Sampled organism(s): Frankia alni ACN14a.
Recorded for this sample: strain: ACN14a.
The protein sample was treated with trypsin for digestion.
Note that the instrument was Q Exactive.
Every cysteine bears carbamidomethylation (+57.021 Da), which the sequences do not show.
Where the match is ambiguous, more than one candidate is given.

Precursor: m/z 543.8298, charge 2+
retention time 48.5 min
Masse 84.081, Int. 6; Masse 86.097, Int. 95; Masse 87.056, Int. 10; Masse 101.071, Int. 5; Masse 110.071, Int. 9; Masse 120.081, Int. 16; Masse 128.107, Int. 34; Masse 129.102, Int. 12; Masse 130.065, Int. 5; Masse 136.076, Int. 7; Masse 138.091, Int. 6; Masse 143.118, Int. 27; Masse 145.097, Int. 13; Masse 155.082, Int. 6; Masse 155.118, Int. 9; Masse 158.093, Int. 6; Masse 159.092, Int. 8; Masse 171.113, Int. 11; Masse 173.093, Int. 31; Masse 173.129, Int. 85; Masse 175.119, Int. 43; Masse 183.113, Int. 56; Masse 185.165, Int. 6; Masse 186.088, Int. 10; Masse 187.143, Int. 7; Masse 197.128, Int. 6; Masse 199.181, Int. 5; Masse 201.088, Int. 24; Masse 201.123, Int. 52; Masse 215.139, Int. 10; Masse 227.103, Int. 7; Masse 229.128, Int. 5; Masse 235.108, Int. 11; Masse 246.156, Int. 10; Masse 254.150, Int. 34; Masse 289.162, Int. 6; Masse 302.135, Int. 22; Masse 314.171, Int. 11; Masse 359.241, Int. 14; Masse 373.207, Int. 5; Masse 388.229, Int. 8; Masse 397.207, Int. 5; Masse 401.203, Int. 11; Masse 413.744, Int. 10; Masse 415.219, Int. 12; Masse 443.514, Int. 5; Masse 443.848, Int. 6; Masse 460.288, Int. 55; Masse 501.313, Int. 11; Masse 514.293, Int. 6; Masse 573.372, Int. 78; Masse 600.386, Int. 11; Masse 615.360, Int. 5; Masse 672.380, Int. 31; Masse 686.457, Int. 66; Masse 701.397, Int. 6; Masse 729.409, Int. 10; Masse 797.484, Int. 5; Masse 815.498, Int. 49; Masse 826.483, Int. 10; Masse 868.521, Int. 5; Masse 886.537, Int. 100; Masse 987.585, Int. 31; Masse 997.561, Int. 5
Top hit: VTAELLTLAR
Match probability: 99%
Mods: none | Chemical formula: C48H87N13O15 | Calculated mass: 1085.6445 Da | Precursor mass error: +0.5 ppm | Intensity explained: 74% | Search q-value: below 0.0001 | Species: Frankia alni | Neutral mass: 1085.645 Da | Order not shown by the fragments: none
Fragment annotation: 175.12: y1, 246.16: y2, 359.24: y3, 460.29: y4, 573.37: y5, 686.46: y6, 815.50: y7, 886.54: y8, 987.59: y9, 201.12: b2, 401.20: b4, 514.29: b5, 158.09: y1-NH3, 229.13: y2-NH3, 797.48: y7-H2O, 868.52: y8-H2O, 183.11: b2-H2O, 254.15: b3-H2O, 173.13: a2, 373.21: a4, 145.10: internal TA-CO, 155.08: internal TA-H2O, 173.09: internal TA, 187.14: internal LT-CO, 197.13: internal LT-H2O, 201.09: internal AE, 215.14: internal LT, 302.14: internal TAE, 314.17: internal AEL, 415.22: internal TAEL, 86.10: imm L/I